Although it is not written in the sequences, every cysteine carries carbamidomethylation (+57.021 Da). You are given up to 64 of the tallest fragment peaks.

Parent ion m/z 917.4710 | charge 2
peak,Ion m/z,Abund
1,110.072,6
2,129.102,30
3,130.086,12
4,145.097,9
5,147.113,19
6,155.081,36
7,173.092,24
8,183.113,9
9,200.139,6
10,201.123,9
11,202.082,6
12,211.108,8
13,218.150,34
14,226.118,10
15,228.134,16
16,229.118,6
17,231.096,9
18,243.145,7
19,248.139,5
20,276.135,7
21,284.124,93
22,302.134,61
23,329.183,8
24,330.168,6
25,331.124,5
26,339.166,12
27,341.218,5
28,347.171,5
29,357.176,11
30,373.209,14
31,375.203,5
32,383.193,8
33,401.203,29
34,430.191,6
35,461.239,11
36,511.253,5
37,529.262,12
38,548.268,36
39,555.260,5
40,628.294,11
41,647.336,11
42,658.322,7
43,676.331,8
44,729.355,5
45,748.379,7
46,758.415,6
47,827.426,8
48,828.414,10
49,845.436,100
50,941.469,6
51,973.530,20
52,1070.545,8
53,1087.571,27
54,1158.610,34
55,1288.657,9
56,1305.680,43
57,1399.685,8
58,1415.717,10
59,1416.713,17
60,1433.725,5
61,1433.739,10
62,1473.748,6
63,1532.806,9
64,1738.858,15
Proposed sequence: ATEVQFANKPTVSNEAK, probability 99%
Modified residues: none | Theoretical neutral mass: 1832.9268 Da | Precursor error: +0.3 ppm | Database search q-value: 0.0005
Ions assigned: 129.10 y1-H2O | 130.09 y1-NH3 | 145.10 a2 | 147.11 y1 | 155.08 b2-H2O | 173.09 b2 | 200.14 y2-H2O | 201.12 y2-NH3 | 202.08 internal SN | 211.11 internal EV-H2O | 218.15 y2 | 228.13 internal VQ | 229.12 internal EV | 231.10 internal TE | 243.15 internal NK | 248.14 internal QF-CO | 276.14 internal QF | 284.12 b3-H2O | 302.13 b3 | 329.18 y3-H2O | 330.17 y3-NH3 | 331.12 internal SNE | 339.17 internal EVQ-H2O | 347.17 internal QFA | 357.18 internal EVQ | 373.21 a4 | 375.20 internal VQF | 383.19 b4-H2O | 401.20 b4 | 430.19 internal VSNE | 461.24 y4 | 511.25 b5-H2O | 529.26 b5 | 548.27 y5 | 628.29 internal PTVSNE | 647.34 y6 | 658.32 b6-H2O | 676.33 b6 | 729.36 b7-H2O | 748.38 y7 | 827.43 y8-H2O | 828.41 y8-NH3 | 845.44 y8 | 973.53 y9 | 1070.55 y10-NH3 | 1087.57 y10 | 1158.61 y11 | 1288.66 y12-NH3 | 1305.68 y12 | 1415.72 y13-H2O | 1416.71 y13-NH3 | 1433.74 y13 | 1532.81 y14

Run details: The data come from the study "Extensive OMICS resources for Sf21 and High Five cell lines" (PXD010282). Organisms in this study: Spodoptera frugiperda and Trichoplusia ni. Conditions of this sample: strain: Sf21; material: cells; extract: tryptic peptides, high pH reversed-phase prefractionated; method: MaxQuant Andromeda peak list, HCD FTMS. The digestion used trypsin. Multiply charged fragments may be listed at their singly charged m/z, since the data were charge-deconvoluted.